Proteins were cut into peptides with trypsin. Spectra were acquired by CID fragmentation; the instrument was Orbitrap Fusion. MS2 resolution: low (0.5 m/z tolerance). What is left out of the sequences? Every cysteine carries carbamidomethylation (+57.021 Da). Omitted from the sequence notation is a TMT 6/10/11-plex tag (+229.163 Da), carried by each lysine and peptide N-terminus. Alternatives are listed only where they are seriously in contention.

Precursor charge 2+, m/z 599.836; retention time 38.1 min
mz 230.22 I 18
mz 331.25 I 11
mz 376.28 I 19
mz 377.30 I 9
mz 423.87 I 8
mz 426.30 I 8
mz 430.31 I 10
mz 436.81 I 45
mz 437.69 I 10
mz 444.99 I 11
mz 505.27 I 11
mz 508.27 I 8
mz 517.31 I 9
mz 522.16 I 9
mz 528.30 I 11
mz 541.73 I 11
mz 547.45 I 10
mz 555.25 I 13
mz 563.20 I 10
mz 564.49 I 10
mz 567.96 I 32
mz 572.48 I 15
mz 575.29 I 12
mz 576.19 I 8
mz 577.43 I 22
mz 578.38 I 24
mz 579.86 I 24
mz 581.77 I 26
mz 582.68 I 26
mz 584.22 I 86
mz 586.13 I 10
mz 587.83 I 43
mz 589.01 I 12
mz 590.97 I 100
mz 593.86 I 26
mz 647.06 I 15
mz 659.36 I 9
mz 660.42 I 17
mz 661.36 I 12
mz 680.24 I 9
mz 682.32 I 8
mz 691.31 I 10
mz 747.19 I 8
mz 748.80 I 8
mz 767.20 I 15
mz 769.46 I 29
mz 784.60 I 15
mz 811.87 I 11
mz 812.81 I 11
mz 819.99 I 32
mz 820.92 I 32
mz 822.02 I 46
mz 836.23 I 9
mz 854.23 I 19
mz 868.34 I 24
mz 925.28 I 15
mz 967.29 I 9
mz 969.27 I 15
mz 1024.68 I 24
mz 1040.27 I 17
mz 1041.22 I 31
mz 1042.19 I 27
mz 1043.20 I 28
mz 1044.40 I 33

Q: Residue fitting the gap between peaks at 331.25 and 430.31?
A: The separation is 99.06, consistent with valine (V) at residue mass 99.07.

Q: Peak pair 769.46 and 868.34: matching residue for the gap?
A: The peaks are 98.88 apart, matching valine (V) with residue mass 99.07.

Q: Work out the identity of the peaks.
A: 682.32 = y6 | 769.46 = y7 +S | 868.34 = y8 +V | 331.25 = b1 +T | 430.31 = b2 +V | 517.31 = b3 +S | 680.24 = b4 +Y | 767.20 = b5 +S | 1024.68 = b8 +SLG | 590.97 = precursor-H2O^2+

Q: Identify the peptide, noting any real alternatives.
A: TVSYSSLGR
Assignment confidence: 99%